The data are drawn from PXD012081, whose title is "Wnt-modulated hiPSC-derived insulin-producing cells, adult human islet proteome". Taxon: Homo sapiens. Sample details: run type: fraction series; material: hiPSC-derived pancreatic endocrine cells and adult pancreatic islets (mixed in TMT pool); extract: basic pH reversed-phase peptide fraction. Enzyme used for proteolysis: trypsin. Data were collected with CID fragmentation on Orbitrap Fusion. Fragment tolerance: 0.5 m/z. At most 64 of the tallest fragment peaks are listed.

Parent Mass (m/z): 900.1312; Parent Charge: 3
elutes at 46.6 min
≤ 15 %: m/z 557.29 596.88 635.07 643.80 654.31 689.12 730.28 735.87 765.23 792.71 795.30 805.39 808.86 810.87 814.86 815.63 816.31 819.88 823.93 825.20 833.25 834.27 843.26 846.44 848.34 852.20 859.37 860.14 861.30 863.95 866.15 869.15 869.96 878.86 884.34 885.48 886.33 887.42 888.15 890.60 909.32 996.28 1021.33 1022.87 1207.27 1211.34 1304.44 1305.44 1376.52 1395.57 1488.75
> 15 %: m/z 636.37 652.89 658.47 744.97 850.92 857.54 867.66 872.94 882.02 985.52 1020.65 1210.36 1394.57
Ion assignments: 636.37 (y3 +PYK(+229.16)), 765.23 (y4 +E), 909.32 (y6 +GS), 996.28 (y7 +S), 1304.44 (y11), 652.89 (y11++), 1488.75 (y13 +PS), 744.97 (y13++), 808.86 (y14++ +Q), 857.54 (y15++ +P), 1020.65 (y18++ +PET), 557.29 (b4), 658.47 (b5 +T), 884.34 (b7 +PE), 985.52 (b8 +T), 1210.36 (b10 +PQ), 654.31 (b11++ +P), 1394.57 (b12 +S), 735.87 (y13-H2O++), 843.26 (b16-H2O++ or b16-NH3++), 885.48 (b7 iso1), 1211.34 (b10 iso1), 1305.44 (y11 iso1), 1395.57 (b12 iso1)
Proposed sequence: (+229.16)-GQAATPETPQPSPPGGSGSEPYK(+229.16) (0.99)
PTMs: a TMT 6/10/11-plex tag on the N-terminus and a TMT 6/10/11-plex tag on K23; Formula: C112[13C]8H186N28[15N]2O40; Mass error: +2.4 ppm; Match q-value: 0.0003; Measured neutral mass: 2697.372 Da; Residues whose order the peaks leave open: G1-A4, P6-E7, P13-G16, G18-S19, P21-K23